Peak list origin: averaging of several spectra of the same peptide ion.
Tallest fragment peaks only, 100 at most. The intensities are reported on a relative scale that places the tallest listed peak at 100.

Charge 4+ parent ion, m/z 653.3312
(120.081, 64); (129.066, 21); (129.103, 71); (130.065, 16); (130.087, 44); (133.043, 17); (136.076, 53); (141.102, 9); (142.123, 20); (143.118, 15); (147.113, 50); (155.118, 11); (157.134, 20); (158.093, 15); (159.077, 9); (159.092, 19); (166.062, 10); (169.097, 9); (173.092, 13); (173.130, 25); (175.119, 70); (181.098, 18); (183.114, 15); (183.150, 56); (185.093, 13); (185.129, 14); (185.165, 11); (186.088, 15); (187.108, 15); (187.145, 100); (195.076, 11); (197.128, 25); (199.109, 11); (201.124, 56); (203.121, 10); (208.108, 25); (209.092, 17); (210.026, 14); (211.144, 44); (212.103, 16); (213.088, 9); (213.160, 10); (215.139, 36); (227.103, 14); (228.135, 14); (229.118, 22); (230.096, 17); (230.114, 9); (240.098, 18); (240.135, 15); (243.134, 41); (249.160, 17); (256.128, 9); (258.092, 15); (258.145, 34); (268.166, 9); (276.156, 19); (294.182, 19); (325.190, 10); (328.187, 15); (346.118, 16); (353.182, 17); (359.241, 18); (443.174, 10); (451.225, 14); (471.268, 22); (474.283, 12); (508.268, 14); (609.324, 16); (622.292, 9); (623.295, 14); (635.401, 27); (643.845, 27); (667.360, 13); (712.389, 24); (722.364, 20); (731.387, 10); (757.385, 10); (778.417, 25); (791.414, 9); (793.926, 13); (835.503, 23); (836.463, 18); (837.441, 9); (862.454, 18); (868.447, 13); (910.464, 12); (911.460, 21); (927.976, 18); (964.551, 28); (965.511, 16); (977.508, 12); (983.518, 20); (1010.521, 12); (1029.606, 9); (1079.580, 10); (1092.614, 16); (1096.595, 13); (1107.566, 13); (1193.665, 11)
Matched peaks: 133.043: immonium C(cam) | 136.076: immonium Y | 158.093: y1-NH3 | 175.119: y1 | 187.145: a2 | 197.128: b2-H2O | 215.139: b2 | 294.182: b3-H2O | 346.118: internal C[+57.0215]GQ | 443.174: internal PC[+57.0215]GQ | 471.268: y5 | 667.360: y7-NH3 | 712.389: y14++ | 793.926: y15++ | 862.454: y16++ | 927.976: y17++ | 977.508: y18++
Interpretation: TIPC[+57.0215]GQVMHYGQLAEQLGRPGAAR [good, 90%]
Formula: C111H180N36O33S2
Theoretical neutral mass: 2609.2955 Da
Matched intensity: 23%
Organism: Escherichia coli

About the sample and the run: The sample under study is from Escherichia coli. Tandem mass spectra were obtained by HCD.